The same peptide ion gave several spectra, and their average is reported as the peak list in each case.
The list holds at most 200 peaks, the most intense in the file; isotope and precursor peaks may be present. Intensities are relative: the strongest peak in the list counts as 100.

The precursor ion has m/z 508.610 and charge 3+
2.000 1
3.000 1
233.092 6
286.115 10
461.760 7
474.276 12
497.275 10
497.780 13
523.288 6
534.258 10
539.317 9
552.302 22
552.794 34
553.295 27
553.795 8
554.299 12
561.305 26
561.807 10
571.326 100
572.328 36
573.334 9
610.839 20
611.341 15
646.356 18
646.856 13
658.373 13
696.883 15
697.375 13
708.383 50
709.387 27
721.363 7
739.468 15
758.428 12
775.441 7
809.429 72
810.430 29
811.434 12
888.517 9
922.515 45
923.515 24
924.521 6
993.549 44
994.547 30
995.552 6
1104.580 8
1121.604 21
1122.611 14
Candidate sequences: {"MTAVQALTHPWLR": "99%"}
Modified residues: none; Chemical formula: C69H110N20O17S; Calculated mass: 1522.8079 Da; Cleavages seen: 10 of 12
Annotation:
y3 +WLR: 474.276
y4 +P: 571.326
y5 +H: 708.383
y6 +T: 809.429
y7 +L: 922.515
y7^2: 461.760
y8 +A: 993.549
y8^2: 497.275
y9 +Q: 1121.604
y9^2: 561.305
y10^2 +V: 610.839
y11^2 +A: 646.356
y12^2 +T: 696.883
b2 +MT: 233.092
y9-NH3: 1104.580
y9-H2O^2: 552.302
y9-NH3^2: 552.794
b3-H2O: 286.115
y9-NH3^2+i: 553.295
y9-NH3^2+2i: 553.795
y9^2+i: 561.807
y4+i: 572.328
y4+2i: 573.334
y10^2+i: 611.341
y11^2+i: 646.856
y12^2+i: 697.375
y5+i: 709.387
y6+i: 810.430
y6+2i: 811.434
y7+i: 923.515
y7+2i: 924.521
y8+i: 994.547
y8+2i: 995.552
y9+i: 1122.611

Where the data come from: The origin of the sample is Zea mays. These are CID spectra.